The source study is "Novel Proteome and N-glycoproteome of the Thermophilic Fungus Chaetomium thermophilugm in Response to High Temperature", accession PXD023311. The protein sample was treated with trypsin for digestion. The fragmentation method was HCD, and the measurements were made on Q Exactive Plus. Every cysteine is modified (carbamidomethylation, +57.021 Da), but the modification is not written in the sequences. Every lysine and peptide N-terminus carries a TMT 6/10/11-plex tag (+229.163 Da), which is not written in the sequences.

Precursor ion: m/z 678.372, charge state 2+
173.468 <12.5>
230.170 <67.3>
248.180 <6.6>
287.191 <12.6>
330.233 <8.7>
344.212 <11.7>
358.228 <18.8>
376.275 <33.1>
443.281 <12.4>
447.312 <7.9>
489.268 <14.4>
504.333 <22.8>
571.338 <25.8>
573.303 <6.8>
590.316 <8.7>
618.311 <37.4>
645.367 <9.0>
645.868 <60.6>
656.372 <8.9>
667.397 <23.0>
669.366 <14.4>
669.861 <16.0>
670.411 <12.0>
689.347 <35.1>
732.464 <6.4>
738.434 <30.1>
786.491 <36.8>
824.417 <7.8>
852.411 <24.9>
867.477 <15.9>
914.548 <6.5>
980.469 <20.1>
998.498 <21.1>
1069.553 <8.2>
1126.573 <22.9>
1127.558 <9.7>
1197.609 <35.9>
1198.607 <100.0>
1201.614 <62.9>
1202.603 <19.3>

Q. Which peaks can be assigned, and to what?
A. y1 +K (376.275), y2 +Q (504.333), y3 +Y (667.397), y4 +A (738.434), y5 +E (867.477), y7 +AM (1069.553), b1 +G (287.191), b2 +A (358.228), b3 +M (489.268), b4 +E (618.311), b5 +A (689.347), b6 +Y (852.411), b7 +Q (980.469), a2 (330.233), a4 (590.316), a6 (824.417), precursor-H2O(2+) (669.366), precursor-NH3(2+) (669.861), tag ion (230.170)

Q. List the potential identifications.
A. GAMEAYQK [99%]